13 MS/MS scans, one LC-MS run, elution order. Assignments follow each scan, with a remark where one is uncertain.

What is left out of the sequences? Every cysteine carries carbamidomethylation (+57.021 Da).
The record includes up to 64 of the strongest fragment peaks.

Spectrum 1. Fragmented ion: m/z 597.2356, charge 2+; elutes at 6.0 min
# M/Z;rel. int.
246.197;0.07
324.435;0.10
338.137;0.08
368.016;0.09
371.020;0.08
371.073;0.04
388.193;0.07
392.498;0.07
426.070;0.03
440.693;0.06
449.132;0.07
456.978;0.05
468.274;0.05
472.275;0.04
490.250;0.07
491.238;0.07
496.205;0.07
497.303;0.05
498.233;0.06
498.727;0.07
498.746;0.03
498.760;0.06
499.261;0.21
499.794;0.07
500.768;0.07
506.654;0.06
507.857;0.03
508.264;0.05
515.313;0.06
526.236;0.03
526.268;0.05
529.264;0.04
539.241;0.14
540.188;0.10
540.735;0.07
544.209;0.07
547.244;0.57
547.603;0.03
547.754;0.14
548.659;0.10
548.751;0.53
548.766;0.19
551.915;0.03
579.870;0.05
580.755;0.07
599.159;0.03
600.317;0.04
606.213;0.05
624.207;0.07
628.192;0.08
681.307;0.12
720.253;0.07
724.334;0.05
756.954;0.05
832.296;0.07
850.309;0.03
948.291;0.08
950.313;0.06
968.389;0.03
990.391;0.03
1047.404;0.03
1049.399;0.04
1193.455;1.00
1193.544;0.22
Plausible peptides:
1. SRSGS[Phospho]S[Phospho]PEVK 60%
2. S[Phospho]RSGSS[Phospho]PEVK 10%
Ion assignments for the leading candidate: {"388.19": "b4", "472.28": "y4", "624.21": "b6-H3PO4", "850.31": "b8-H3PO4", "948.29": "b8", "950.31": "y8", "1193.46": "precursor"}

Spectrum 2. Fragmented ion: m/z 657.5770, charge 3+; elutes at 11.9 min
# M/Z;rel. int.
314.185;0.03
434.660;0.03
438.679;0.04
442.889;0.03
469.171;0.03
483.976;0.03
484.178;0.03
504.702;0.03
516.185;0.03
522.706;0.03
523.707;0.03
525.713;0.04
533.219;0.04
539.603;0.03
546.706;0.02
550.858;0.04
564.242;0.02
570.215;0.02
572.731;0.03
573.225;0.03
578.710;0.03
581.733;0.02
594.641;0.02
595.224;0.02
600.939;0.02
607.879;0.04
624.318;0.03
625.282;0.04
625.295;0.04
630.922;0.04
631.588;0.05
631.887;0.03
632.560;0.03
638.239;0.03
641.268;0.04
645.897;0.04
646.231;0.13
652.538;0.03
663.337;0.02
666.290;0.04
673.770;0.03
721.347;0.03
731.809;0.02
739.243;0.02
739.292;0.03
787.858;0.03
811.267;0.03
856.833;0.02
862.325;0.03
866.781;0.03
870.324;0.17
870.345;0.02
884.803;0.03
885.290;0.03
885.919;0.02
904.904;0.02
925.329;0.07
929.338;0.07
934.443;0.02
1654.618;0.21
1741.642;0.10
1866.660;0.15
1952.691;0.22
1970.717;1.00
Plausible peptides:
1. NDSGDHSDHMHY[Phospho]YQGK 30%
2. NDSGDHSDHMHYY[Phospho]QGK 25%
Ion assignments for the leading candidate: {"811.27": "b13-H2O²⁺", "862.33": "y14-H2O²⁺", "1654.62": "y13", "1741.64": "y14", "1970.72": "precursor"}

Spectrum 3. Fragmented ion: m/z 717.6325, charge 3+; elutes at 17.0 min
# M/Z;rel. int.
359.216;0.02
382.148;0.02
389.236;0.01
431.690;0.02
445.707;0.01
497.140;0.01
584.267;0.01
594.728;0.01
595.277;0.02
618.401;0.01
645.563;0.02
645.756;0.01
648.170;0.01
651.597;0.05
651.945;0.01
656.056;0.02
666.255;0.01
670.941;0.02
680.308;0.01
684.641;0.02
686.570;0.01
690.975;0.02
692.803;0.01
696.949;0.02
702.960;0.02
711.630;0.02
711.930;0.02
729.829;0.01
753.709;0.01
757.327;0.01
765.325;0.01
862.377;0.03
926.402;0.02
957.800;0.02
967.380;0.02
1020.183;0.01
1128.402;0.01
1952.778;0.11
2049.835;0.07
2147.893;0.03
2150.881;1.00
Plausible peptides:
1. TPPHERPY[Phospho]ACPVESCDR 90%
Elemental formula: C86H132N27O32PS2; Matched intensity: 72%; From protein: Early growth response protein 1 (EGR1, P18146)
Ion assignments: {"431.69": "y7²⁺", "651.60": "y15³⁺", "666.26": "y5", "711.63": "precursor-H2O³⁺", "765.33": "y6", "862.38": "y7", "1952.78": "y15", "2049.84": "y16", "2150.88": "precursor"}

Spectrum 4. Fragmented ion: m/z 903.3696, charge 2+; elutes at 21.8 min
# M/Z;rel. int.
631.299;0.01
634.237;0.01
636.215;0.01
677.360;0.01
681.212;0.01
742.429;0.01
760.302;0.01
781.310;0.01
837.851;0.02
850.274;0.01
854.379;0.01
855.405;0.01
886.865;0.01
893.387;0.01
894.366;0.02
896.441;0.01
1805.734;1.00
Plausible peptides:
1. MISSGHELTTDY[Phospho]DEK 70%
2. MISSGHELTT[Phospho]DYDEK 15%
From protein: Ubiquitin carboxyl-terminal hydrolase 34 (USP34, Q70CQ2)
Ion assignments for the leading candidate: {"781.31": "y13²⁺", "837.85": "y14²⁺", "850.27": "y6", "854.38": "precursor-H3PO4²⁺", "855.41": "b8", "894.37": "precursor-H2O²⁺", "1805.73": "precursor"}

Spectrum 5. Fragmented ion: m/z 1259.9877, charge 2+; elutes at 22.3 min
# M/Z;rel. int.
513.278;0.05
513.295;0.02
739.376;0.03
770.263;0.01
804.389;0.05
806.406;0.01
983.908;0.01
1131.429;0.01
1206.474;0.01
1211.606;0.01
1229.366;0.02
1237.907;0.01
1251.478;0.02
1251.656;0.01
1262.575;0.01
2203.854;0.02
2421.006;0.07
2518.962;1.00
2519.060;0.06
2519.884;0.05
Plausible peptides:
1. EEGPPPPS[Phospho]PDGASS[Phospho]DAEPEPPSGR 30%
2. EEGPPPPS[Phospho]PDGAS[Phospho]SDAEPEPPSGR 20%
3. EEGPPPPSPDGAS[Phospho]S[Phospho]DAEPEPPSGR 5%
Ion assignments for the leading candidate: {"513.28": "y5", "739.38": "y7", "1251.48": "precursor-NH3²⁺", "2203.85": "y21", "2518.96": "precursor"}

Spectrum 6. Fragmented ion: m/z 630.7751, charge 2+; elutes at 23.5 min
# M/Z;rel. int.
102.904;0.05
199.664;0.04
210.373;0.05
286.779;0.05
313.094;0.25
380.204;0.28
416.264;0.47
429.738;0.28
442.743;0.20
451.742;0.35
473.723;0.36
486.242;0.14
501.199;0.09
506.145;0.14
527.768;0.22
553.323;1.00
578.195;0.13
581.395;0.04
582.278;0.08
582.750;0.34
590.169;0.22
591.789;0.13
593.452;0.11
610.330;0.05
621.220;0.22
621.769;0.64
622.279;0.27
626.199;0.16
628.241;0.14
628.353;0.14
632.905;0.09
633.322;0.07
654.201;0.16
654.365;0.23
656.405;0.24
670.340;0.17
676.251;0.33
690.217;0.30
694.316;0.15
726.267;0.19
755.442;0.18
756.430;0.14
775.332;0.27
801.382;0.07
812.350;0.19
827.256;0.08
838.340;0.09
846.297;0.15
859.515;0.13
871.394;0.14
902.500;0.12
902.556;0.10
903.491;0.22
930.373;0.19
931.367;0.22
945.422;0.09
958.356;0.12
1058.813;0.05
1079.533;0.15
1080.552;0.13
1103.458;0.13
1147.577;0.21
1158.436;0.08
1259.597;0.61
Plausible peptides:
1. Y[Phospho]DFTTHIQR 98%
Elemental formula: C53H78N15O19P; Matched intensity: 29%; From protein: Zinc finger transcription factor Trps1 (TRPS1, Q9UHF7)
Ion assignments: {"416.26": "y3", "442.74": "y7-H2O²⁺", "451.74": "y7²⁺", "553.32": "y4", "621.77": "precursor-H2O²⁺", "654.37": "y5", "690.22": "b5-H2O", "902.50": "y7", "930.37": "a7", "958.36": "b7"}

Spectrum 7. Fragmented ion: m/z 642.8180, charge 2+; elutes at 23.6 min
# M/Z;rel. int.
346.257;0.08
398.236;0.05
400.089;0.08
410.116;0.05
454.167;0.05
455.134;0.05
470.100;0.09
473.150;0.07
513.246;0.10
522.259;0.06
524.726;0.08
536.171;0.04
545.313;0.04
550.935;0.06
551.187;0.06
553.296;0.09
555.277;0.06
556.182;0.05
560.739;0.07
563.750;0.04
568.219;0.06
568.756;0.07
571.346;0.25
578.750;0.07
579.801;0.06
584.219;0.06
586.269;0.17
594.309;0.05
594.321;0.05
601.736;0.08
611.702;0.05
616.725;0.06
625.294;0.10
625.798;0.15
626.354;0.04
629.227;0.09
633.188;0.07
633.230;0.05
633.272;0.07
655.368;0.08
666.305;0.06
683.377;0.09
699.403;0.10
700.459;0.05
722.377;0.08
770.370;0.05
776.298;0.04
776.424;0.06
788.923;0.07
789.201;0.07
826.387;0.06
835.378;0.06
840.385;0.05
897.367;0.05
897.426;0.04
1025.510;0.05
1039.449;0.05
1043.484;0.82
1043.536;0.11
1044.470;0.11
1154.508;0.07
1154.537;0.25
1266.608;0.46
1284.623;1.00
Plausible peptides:
1. LQTY[Phospho]QPEVVK 90%
2. LQT[Phospho]YQPEVVK 10%
Elemental formula: C55H90N13O20P; Matched intensity: 39%; From protein: Nuclear receptor corepressor 1 (NCOR1, O75376)
Ion assignments for the leading candidate: {"513.25": "y8-H2O²⁺", "568.22": "b4-H2O", "571.35": "y5", "586.27": "y9²⁺", "699.40": "y6", "1039.45": "b8", "1043.48": "y8", "1154.51": "y9-NH3", "1284.62": "precursor"}

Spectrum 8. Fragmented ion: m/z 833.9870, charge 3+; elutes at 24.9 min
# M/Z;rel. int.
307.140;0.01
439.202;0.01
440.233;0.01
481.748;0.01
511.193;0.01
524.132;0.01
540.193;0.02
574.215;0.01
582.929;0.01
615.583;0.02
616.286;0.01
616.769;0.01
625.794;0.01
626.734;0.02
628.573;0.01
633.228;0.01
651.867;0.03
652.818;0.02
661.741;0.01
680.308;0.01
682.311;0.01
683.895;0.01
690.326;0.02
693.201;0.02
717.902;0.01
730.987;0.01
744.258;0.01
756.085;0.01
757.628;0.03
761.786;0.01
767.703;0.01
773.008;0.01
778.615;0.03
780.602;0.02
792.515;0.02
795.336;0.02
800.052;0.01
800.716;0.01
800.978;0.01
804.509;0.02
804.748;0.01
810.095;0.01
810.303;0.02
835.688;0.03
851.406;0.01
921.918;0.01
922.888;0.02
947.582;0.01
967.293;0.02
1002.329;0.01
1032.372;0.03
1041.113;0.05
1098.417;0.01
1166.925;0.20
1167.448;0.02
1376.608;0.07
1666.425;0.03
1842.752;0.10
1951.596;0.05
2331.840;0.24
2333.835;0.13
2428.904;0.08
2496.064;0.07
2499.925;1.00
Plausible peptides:
1. APPGDEEGFDYNEEERY[Phospho]DCK 85%
Elemental formula: C102H143N26O44PS; Matched intensity: 48%; From protein: E3 ubiquitin-protein ligase Hakai (CBLL1, Q75N03)
Ion assignments: {"307.14": "y2", "540.19": "y7²⁺", "661.74": "y9²⁺", "810.30": "y19³⁺", "2331.84": "y18", "2428.90": "y19", "2499.93": "precursor"}

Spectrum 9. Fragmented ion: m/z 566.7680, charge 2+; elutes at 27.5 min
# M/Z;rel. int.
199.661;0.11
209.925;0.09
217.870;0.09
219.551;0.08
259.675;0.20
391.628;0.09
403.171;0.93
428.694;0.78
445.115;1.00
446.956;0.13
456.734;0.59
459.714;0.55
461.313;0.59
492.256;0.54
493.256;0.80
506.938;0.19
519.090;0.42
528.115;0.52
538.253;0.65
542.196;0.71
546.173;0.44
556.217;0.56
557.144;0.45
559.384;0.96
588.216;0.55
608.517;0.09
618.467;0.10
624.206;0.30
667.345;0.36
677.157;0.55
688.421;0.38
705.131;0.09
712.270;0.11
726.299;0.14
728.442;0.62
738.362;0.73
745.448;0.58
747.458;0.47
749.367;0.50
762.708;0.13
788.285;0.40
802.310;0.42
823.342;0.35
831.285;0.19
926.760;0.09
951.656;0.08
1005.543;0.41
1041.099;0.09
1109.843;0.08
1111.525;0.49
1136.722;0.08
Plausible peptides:
1. GSY[Phospho]GEVTLVK 70%
2. GS[Phospho]YGEVTLVK 20%
From protein: Serine/threonine-protein kinase Nek4 (NEK4, P51957)
Ion assignments for the leading candidate: {"445.12": "b4", "538.25": "y9²⁺", "559.38": "y5", "688.42": "y6", "745.45": "y7"}

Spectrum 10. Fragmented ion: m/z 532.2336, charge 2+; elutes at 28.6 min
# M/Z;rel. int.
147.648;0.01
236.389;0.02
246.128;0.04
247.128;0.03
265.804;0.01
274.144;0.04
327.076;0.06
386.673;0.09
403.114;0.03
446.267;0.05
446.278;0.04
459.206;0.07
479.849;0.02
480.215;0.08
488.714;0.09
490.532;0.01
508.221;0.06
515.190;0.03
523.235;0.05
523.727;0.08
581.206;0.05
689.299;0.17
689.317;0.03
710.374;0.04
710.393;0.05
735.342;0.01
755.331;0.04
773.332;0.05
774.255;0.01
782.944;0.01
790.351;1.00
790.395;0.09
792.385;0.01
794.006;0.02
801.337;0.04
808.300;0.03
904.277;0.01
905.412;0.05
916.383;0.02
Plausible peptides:
1. SWTY[Phospho]GITR 95%
Elemental formula: C45H67N12O16P; Matched intensity: 62%; From protein: Pleckstrin homology domain-containing family A member 5 (PLEKHA5, Q9HAU0)
Ion assignments: {"246.13": "a2", "386.67": "y6-H2O²⁺", "446.27": "y4", "488.71": "y7²⁺", "515.19": "internal TY[Phospho]GI", "523.24": "precursor-H2O²⁺", "523.73": "precursor-NH3²⁺", "689.30": "y5", "773.33": "y6-NH3", "790.35": "y6"}

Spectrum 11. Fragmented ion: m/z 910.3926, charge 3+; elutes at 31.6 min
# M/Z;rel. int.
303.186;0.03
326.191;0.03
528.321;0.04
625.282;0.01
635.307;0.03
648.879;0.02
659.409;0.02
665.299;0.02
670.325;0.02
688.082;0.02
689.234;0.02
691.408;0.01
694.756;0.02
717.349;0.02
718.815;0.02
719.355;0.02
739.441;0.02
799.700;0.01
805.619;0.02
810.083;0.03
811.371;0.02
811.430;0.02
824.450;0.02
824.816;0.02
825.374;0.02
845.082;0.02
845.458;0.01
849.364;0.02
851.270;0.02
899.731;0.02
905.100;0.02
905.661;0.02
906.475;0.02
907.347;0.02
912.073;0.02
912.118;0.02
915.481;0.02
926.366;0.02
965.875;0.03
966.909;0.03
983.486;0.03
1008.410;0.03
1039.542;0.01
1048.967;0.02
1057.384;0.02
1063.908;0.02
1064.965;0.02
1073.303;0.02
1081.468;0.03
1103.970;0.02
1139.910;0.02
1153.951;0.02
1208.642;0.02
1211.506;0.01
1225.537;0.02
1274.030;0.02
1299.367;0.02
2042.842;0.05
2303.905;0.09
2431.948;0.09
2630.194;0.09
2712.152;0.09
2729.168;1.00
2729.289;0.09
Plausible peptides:
1. ALIQTCLNS[Phospho]PDS[Phospho]PPRSDPTTDQR 65%
2. ALIQT[Phospho]CLNSPDS[Phospho]PPRSDPTTDQR 20%
From protein: Serum response factor (SRF, P11831)
Ion assignments for the leading candidate: {"635.31": "y11²⁺", "670.33": "b6-NH3", "717.35": "y6", "718.82": "y12²⁺", "983.49": "b9-H3PO4", "1081.47": "b9", "2042.84": "y17", "2303.91": "y19", "2431.95": "y20", "2729.17": "precursor"}

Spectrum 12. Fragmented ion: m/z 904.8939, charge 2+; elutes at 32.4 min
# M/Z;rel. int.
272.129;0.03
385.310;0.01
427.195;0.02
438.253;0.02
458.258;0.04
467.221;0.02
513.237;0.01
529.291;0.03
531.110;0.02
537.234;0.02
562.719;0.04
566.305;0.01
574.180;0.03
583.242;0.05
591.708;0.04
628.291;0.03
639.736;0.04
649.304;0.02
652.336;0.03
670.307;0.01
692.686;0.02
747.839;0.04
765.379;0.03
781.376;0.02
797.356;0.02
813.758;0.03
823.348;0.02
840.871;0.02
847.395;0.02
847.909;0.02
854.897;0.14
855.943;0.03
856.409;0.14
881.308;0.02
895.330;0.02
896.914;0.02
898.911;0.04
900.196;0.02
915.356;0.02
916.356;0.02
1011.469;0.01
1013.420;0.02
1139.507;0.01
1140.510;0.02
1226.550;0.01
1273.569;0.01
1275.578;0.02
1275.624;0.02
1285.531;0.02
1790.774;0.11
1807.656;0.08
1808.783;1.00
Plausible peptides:
1. ESTHQSEDVFLPS[Phospho]PR 90%
Elemental formula: C74H114N21O30P; Matched intensity: 46%; From protein: Rho GTPase-activating protein 5 (ARHGAP5, Q13017)
Ion assignments: {"438.25": "y4-H3PO4", "583.24": "b5", "628.29": "b11-H2O²⁺", "649.30": "y5", "1013.42": "b9", "1139.51": "y9", "1226.55": "y10", "1273.57": "b11", "1808.78": "precursor"}

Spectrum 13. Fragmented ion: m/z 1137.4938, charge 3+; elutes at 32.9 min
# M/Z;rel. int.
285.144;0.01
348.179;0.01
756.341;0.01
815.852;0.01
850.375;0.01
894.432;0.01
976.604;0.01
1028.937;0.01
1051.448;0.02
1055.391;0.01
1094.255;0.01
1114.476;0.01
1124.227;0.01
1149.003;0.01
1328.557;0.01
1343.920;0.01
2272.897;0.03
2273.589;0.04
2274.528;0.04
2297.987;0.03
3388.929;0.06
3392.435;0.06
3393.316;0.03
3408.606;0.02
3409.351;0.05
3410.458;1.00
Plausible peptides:
1. NNVGERDDDVPADMVAEESGPGAQNSPY[Phospho]QLR 45%
2. NNVGERDDDVPADMVAEESGPGAQNS[Phospho]PYQLR 10%
Ion assignments for the leading candidate: {"756.34": "y5", "1114.48": "b10", "1149.00": "y21²⁺", "3410.46": "precursor"}

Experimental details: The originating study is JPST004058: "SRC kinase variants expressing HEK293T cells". Material from Homo sapiens was analysed. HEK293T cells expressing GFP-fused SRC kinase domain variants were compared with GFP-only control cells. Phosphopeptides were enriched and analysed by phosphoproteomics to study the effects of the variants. Recorded for this sample: strain: HEK293T; material: cell lysate; extract: TiO2 phosphopeptide enrichment. Peptides were produced with trypsin as the protease.